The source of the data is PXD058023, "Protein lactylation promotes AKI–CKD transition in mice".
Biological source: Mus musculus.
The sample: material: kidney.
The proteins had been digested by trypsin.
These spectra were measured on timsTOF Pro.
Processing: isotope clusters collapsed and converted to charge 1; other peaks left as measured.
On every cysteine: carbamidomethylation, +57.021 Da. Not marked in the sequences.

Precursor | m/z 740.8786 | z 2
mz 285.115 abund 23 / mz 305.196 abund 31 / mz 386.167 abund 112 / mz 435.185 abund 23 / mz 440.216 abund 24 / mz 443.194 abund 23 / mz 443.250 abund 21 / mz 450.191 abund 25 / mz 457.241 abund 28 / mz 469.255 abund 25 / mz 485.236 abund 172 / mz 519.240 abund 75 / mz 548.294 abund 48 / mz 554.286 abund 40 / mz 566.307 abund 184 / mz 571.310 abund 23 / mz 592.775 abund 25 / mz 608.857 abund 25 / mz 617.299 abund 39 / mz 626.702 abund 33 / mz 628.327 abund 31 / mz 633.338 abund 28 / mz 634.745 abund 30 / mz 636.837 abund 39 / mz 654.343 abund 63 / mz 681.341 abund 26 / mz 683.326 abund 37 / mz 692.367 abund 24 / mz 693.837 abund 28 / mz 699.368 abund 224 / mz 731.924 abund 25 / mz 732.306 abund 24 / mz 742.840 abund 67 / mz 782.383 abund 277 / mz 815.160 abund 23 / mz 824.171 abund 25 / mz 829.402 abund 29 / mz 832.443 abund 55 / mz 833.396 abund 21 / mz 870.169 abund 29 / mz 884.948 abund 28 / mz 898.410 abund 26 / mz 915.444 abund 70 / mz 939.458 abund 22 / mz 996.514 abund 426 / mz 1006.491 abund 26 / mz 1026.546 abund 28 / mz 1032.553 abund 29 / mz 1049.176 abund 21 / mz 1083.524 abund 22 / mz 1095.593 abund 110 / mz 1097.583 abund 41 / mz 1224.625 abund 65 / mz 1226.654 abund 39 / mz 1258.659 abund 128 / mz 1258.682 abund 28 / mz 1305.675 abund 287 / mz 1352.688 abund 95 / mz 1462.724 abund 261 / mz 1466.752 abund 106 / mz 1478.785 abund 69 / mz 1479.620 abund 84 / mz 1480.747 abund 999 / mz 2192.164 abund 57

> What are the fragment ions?
- 469.26: y3
- 566.31: y4
- 782.38: y6
- 996.51: y7
- 1095.59: y8
- 548.29: y8++
- 1224.63: y9
- 1352.69: y10
- 386.17: b4
- 485.24: b5
- 699.37: b6
- 915.44: b8
- 898.41: b8-NH3
- 457.24: a5
- 1480.75: prec
- 443.25: int. EVK(+86.04)
- 571.31: int. QEVK(+86.04)

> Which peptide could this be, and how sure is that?
GAQEVK(+86.04)ESPFFR (very likely, 90%)

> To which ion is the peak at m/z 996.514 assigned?
What appears at m/z 996.514 is y7, namely the last 7 residues (KESPFFR), charge 1+.

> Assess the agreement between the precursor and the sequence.
The mass error is +4.6 ppm, as the calculated m/z is 740.8752.